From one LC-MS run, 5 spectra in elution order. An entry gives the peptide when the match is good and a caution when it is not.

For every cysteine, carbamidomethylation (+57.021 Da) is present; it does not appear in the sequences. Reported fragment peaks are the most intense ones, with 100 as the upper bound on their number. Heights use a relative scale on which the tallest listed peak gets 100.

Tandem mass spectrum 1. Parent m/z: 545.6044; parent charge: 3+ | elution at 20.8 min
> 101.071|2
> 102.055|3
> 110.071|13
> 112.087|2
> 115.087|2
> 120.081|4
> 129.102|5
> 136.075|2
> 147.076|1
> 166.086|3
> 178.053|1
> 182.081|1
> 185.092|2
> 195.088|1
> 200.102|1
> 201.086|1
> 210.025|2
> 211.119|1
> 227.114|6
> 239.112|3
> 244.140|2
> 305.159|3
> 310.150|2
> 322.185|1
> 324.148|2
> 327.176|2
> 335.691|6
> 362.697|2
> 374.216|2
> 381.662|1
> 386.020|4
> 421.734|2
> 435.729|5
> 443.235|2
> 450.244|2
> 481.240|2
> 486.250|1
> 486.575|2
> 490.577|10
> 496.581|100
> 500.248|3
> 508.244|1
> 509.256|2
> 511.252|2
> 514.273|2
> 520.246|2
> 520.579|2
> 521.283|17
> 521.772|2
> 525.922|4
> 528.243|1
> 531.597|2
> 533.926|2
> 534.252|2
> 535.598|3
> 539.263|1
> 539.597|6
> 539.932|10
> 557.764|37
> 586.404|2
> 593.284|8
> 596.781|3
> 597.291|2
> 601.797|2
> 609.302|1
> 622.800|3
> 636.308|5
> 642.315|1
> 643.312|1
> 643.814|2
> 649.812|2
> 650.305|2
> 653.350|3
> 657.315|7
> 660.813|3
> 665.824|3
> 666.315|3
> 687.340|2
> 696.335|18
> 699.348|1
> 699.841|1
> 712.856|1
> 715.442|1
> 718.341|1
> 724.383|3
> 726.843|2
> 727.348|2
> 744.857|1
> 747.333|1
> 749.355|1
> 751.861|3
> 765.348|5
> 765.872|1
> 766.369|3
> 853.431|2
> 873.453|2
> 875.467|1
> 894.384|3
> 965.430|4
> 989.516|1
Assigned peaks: 166.09 is y1, 322.19 is y2, 450.24 is y3, 521.28 is y4, 636.31 is y5, 765.35 is y6, 894.38 is y7, 965.43 is y8, 596.78 is y10 2+, 660.81 is y11 2+, 696.34 is y12 2+, 244.14 is b2, 443.24 is b4, 514.27 is b5, 335.69 is b6 2+, 435.73 is b8 2+, 500.25 is b9 2+, 557.76 is b10 2+, 593.28 is b11 2+, 657.32 is b12 2+, 305.16 is y2-NH3, 310.15 is y5-NH3 2+, 747.33 is y6-H2O, 687.34 is y12-H2O 2+, 765.87 is y13-NH3 2+, 227.11 is b2-NH3, 653.35 is b6-NH3, 327.18 is b6-NH3 2+, 724.38 is b7-NH3, 362.70 is b7-NH3 2+, 853.43 is b8-NH3, 726.84 is b13-NH3 2+, 539.60 is p-H2O 3+, 539.93 is p-NH3 3+, 200.10 is internal-AQ, 201.09 is internal-AE, 101.07 is Q immonium, 102.06 is E immonium, 112.09 is R-NH3 immonium, 120.08 is F immonium, 727.35 is b13-NH3 2+ iso1
Best match: SRAQARAEEDAQRF - 99%
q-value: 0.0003
Termini: one end was not made by the enzyme

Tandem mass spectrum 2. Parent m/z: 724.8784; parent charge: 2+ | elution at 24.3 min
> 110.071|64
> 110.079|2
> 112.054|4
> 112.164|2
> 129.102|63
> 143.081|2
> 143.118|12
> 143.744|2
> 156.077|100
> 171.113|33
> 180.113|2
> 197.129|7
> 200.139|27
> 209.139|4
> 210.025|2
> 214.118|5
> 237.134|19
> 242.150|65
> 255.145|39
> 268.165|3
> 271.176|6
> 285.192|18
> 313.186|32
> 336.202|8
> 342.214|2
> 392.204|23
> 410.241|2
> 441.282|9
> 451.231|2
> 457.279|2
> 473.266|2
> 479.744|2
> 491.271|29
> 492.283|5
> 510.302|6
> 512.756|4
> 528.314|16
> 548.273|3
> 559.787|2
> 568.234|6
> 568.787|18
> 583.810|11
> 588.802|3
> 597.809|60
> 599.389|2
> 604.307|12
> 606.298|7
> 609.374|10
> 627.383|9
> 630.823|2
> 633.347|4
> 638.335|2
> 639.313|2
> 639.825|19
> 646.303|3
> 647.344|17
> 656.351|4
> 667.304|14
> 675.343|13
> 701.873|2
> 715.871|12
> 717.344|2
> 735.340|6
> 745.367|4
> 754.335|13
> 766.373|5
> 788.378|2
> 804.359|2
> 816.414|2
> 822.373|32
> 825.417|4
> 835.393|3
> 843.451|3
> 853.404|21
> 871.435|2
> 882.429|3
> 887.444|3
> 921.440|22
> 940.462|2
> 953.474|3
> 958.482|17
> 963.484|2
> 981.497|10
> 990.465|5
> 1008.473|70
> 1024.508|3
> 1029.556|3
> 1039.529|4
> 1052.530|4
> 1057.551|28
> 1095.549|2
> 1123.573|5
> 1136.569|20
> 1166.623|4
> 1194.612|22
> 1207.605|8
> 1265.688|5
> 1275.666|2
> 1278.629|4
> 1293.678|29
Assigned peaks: 156.08 is y1, 255.15 is y2, 392.20 is y3, 491.27 is y4, 606.30 is y5, 735.34 is y6, 822.37 is y7, 921.44 is y8, 1008.47 is y9, 1136.57 is y10, 568.79 is y10 2+, 1207.61 is y11, 604.31 is y11 2+, 639.83 is y12 2+, 675.34 is y13 2+, 171.11 is b2, 242.15 is b3, 313.19 is b4, 441.28 is b5, 528.31 is b6, 627.38 is b7, 843.45 is b9, 958.48 is b10, 479.74 is b10 2+, 1057.55 is b11, 1194.61 is b12, 597.81 is b12 2+, 1293.68 is b13, 647.34 is b13 2+, 237.13 is y2-H2O, 804.36 is y7-H2O, 990.47 is y9-H2O, 559.79 is y10-H2O 2+, 630.82 is y12-H2O 2+, 510.30 is b6-H2O, 609.37 is b7-H2O, 588.80 is b12-H2O 2+, 1275.67 is b13-H2O, 638.34 is b13-H2O 2+, 143.12 is a2, 285.19 is a4, 599.39 is a7, 1029.56 is a11, 1265.69 is a13, 715.87 is p-H2O 2+, 143.08 is internal-AA, 200.14 is internal-AK, 214.12 is internal-AAA, 271.18 is internal-AAK, 336.20 is internal-VHV, 342.21 is internal-AAAK, 451.23 is internal-DVHV, 110.07 is H immonium
Best match: VAAAKSVSEDVHVH - 99%
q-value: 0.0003
Termini: one end was not made by the enzyme

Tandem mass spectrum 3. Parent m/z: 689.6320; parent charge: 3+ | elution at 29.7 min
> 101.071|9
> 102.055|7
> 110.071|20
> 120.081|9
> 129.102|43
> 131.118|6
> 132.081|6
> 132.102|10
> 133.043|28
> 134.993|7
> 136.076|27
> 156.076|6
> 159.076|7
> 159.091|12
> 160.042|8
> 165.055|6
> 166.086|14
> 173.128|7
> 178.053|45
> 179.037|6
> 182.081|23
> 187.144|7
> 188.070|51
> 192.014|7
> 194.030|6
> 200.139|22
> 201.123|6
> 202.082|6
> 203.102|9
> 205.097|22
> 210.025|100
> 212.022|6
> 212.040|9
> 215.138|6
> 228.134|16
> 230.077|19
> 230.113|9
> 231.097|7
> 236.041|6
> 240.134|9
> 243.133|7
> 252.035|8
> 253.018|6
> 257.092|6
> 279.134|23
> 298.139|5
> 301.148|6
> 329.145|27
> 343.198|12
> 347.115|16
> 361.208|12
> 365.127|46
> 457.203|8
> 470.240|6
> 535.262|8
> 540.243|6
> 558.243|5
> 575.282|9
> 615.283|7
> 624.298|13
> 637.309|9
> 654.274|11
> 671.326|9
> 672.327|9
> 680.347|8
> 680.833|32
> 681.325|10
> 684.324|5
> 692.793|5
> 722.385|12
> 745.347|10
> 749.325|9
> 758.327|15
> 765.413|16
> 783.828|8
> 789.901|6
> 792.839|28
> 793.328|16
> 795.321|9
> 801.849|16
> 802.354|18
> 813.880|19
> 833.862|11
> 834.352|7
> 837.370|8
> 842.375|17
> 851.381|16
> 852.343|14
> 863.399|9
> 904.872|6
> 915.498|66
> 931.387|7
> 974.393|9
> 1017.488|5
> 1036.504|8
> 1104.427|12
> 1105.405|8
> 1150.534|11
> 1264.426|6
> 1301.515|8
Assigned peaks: 205.10 is y1, 365.13 is y2, 851.38 is y7, 792.84 is y14 2+, 904.87 is y16 2+, 758.33 is b14 2+, 801.85 is b15 2+, 931.39 is b17 2+, 347.12 is y2-H2O, 834.35 is y7-NH3, 1301.52 is y12-NH3, 783.83 is y14-H2O 2+, 852.34 is y15-H2O 2+, 240.13 is b2-H2O, 802.35 is b7-NH3, 692.79 is b13-NH3 2+, 749.33 is b14-H2O 2+, 793.33 is b15-NH3 2+, 842.38 is b16-H2O 2+, 102.06 is a1, 301.15 is internal-SVN, 110.07 is H immonium, 133.04 is C(cam) immonium, 159.09 is W immonium
Best match: EKSHEHAGHDSSVNSVCW as its M+1 isotope - 90%
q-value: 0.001

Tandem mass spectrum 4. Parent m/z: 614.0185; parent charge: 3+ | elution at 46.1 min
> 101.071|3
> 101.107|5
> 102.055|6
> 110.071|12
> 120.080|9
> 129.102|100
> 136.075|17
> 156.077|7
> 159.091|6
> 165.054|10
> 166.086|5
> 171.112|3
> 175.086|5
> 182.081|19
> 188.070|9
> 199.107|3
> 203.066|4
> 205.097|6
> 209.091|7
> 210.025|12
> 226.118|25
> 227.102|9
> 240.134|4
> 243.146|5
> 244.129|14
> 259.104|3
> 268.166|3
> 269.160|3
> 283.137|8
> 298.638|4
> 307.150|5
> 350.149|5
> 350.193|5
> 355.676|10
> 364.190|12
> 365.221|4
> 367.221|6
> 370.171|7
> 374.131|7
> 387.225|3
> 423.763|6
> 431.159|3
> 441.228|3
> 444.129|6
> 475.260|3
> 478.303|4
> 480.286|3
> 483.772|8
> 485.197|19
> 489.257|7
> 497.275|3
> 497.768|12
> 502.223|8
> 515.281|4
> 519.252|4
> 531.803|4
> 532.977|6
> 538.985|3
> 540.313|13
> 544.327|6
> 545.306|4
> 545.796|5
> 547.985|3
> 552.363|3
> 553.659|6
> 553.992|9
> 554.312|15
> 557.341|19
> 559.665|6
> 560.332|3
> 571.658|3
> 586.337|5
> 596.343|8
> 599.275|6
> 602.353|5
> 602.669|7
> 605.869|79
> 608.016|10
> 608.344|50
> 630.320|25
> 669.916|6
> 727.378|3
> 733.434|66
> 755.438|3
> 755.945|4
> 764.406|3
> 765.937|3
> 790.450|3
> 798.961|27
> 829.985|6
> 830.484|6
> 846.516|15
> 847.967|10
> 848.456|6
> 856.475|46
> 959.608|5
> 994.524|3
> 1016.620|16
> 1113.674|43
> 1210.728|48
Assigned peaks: 182.08 is y1, 480.29 is y4, 733.43 is y6, 367.22 is y6 2+, 846.52 is y7, 423.76 is y7 2+, 959.61 is y8, 1016.62 is y9, 1113.67 is y10, 557.34 is y10 2+, 1210.73 is y11, 605.87 is y11 2+, 669.92 is y12 2+, 755.44 is y14 2+, 798.96 is y15 2+, 532.98 is y15 3+, 856.48 is y16 2+, 244.13 is b2, 166.09 is b3 2+, 502.22 is b5, 630.32 is b6, 727.38 is b7, 364.19 is b7 2+, 441.23 is b9 2+, 994.52 is b10, 497.77 is b10 2+, 554.31 is b11 2+, 829.99 is b16 2+, 790.45 is y15-NH3 2+, 847.97 is y16-NH3 2+, 226.12 is b2-H2O, 227.10 is b2-NH3, 370.17 is b4-H2O, 485.20 is b5-NH3, 307.15 is b6-NH3 2+, 355.68 is b7-NH3 2+, 489.26 is b10-NH3 2+, 545.31 is b11-H2O 2+, 545.80 is b11-NH3 2+, 101.11 is a1, 608.02 is p-H2O 3+, 608.34 is p-NH3 3+, 171.11 is internal-GL, 203.07 is internal-DS, 243.15 is internal-NK, 259.10 is internal-SGN, 268.17 is internal-PGL, 374.13 is internal-DSGN, 478.30 is internal-PPGLL, 552.36 is internal-PRKGL, 136.08 is Y immonium, 755.95 is y14 2+ iso1, 830.48 is b16 2+ iso1
Best match: KDSGNKPPGLLPRKGLY - 99%
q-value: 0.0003
Termini: one end was not made by the enzyme

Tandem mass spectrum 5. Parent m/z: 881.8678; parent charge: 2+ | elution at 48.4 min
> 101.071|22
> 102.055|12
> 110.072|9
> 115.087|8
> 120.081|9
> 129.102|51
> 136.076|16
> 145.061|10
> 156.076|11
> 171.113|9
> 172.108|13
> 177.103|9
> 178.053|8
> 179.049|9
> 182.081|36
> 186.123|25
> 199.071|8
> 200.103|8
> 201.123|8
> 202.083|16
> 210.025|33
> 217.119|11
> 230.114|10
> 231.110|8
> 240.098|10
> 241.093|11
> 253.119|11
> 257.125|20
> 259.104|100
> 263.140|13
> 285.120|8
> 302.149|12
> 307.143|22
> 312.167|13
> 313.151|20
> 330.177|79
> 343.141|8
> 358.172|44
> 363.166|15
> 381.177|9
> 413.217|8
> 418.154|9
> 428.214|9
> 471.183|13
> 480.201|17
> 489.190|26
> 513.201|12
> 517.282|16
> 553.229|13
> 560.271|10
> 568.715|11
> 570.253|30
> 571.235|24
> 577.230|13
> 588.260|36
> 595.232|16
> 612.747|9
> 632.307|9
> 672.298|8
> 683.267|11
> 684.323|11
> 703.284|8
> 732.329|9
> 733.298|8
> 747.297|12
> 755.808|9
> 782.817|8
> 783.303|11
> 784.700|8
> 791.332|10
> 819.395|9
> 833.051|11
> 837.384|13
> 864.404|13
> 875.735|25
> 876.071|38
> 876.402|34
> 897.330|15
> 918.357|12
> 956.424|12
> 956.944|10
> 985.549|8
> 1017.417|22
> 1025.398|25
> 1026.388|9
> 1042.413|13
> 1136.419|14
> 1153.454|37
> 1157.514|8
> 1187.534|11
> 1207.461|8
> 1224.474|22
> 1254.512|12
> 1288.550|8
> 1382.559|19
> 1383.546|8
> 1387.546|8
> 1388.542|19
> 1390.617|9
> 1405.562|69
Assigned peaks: 182.08 is y1, 253.12 is y2, 381.18 is y3, 1405.56 is y12, 703.28 is y12 2+, 145.06 is b2, 259.10 is b3, 358.17 is b4, 570.25 is b6, 1382.56 is b13, 755.81 is b14 2+, 791.33 is b15 2+, 363.17 is y3-H2O, 1388.54 is y12-NH3, 241.09 is b3-H2O, 553.23 is b6-NH3, 683.27 is b13-NH3 2+, 747.30 is b14-NH3 2+, 782.82 is b15-NH3 2+, 231.11 is a3, 330.18 is a4, 595.23 is internal-PN[Deamidated]MHN, 101.07 is Q immonium, 110.07 is H immonium, 136.08 is Y immonium
Best match: GSNVPN[Deamidated]MHNGMNQQAY - 55% or GSNVPNMHN[Deamidated]GMNQQAY - 30% or GSNVPNMHNGMN[Deamidated]QQAY - 10%
The peaks do not settle the modification site.

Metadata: The sample derives from Homo sapiens. Conditions of this sample: material: prefrontal cortex, sarkosyl-insoluble filament extract; clinical group: FTLD-TDP type C; extract: sarkosyl-insoluble, chymotrypsin digest; fraction: 1. Proteolysis was carried out with chymotrypsin. For these measurements the instrument was Q Exactive Plus and fragmentation was done by HCD.